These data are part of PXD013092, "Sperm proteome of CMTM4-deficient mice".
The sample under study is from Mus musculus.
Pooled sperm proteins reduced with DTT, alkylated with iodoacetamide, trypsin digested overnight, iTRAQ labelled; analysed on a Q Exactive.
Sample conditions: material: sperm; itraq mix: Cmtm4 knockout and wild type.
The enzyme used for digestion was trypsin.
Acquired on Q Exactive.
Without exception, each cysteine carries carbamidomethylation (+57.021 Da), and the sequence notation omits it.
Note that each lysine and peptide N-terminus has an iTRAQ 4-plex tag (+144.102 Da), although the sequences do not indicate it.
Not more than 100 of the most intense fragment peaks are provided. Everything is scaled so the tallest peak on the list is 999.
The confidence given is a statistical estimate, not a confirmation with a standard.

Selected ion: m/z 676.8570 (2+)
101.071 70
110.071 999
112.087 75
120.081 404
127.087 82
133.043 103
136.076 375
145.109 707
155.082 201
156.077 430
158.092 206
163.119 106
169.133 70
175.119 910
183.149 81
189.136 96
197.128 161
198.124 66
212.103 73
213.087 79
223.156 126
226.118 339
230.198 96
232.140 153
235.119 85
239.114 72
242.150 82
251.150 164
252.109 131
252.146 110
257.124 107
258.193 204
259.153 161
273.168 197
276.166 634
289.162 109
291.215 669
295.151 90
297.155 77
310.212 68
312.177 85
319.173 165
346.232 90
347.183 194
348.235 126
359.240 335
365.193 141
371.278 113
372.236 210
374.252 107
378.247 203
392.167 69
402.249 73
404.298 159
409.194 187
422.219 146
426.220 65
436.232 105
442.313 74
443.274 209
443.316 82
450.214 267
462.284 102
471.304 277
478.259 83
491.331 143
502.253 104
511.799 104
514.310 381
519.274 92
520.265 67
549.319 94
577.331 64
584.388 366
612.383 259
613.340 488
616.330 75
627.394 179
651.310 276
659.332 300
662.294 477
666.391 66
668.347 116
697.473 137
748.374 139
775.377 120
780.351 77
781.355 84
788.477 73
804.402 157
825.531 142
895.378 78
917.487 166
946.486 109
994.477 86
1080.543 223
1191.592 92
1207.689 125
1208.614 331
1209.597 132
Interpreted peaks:
ion	m/z
y1+ +R	175.119
y3+ +LA	359.240
y7+	804.402
y8+ +L	917.487
y9+ +Y	1080.543
b1+ +Q	273.168
b2+ +Y	436.232
b3+ +L	549.319
b7+	994.477
y1-NH3+	158.092
precursor-NH3++	668.347
Q immonium	101.071
R-NH3 immonium	112.087
C(cam) immonium	133.043
Y immonium	136.076
whole tag	145.109
Ranked matches: {"QYLCVADLAR": "98%"}
PTMs: only the fixed ones; Formula: C56[13C]3H97N16[15N]O17S; Calculated mass: 1351.7040 Da; Precursor error: -3.4 ppm; Share of listed intensity explained: 21%; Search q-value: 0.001; Species: Mus musculus; Observed mass: 1351.699 Da; Residues the ladder does not order: C4-D7, L8-A9